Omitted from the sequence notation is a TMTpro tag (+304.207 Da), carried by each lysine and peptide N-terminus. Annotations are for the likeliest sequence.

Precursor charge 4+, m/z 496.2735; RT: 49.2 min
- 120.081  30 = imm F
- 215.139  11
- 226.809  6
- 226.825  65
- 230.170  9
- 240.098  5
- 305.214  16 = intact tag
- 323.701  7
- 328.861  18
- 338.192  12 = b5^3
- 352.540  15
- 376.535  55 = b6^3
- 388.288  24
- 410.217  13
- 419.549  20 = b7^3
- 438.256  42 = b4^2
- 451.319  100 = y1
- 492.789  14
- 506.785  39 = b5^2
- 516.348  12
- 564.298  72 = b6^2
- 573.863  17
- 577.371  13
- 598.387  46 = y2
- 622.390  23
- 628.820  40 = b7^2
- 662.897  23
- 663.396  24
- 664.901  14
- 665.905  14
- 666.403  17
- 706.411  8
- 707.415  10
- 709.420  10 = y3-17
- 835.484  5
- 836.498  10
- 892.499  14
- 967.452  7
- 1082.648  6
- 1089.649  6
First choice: RVWEHDEQFK
Probability: 99%
Mods: only the fixed ones
Chemical formula: C78[13C]14H138N20[15N]4O24
Monoisotopic mass: 1981.0667 Da
Mass error: -0.9 ppm
Protein: AMP nucleosidase (amn, Q6MNL5)
Position in protein: 162-171
Taxon: Bdellovibrio bacteriovorus
Neutral mass: 1981.065 Da

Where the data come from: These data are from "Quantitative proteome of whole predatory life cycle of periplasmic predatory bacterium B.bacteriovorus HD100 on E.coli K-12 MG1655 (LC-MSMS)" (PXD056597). The origin of the sample is Bdellovibrio bacteriovorus HD100. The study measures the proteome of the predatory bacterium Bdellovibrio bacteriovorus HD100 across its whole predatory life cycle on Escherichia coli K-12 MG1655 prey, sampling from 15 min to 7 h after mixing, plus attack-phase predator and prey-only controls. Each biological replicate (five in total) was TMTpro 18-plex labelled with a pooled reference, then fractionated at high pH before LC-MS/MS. Recorded for this sample: strain: HD100 and K-12 MG1655; material: cell pellet; genotype: wild type; medium: Ca/HEPES buffer. Proteins were digested with trypsin. The spectra were recorded on Orbitrap Fusion Lumos.